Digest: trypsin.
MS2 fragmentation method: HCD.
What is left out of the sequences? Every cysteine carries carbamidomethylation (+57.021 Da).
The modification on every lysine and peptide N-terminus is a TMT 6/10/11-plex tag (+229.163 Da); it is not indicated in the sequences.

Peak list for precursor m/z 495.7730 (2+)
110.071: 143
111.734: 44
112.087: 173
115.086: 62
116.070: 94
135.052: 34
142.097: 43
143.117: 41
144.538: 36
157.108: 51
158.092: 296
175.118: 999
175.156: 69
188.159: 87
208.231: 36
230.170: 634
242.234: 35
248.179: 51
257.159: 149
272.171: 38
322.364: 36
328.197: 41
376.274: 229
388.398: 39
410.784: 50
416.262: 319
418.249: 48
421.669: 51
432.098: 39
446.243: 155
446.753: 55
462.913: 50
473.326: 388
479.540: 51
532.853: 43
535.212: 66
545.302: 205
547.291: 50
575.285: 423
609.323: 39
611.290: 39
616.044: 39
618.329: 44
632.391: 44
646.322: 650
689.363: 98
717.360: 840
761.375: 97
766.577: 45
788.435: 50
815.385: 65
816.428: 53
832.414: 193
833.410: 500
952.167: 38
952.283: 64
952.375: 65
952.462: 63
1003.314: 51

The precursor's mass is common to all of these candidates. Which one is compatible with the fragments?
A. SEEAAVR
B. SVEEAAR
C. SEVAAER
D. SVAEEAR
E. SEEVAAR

Best fit: A
Per candidate, the matched b and y ions number 8 for A, 4 for B, 4 for C, 3 for D and 6 for E.

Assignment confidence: probable, 95%
Peak annotations:
imm(R-NH3) 112.087
y1-H2O 157.108
y1-NH3 158.092
y1 175.118
cleaved tag 230.170
y2-NH3 257.159
y3-NH3 328.197
y4 416.262
a2 418.249
b2 446.243
y5 545.302
a3 547.291
b3 575.285
a4 618.329
b4 646.322
a5 689.363
b5 717.360
a6 788.435
b6 816.428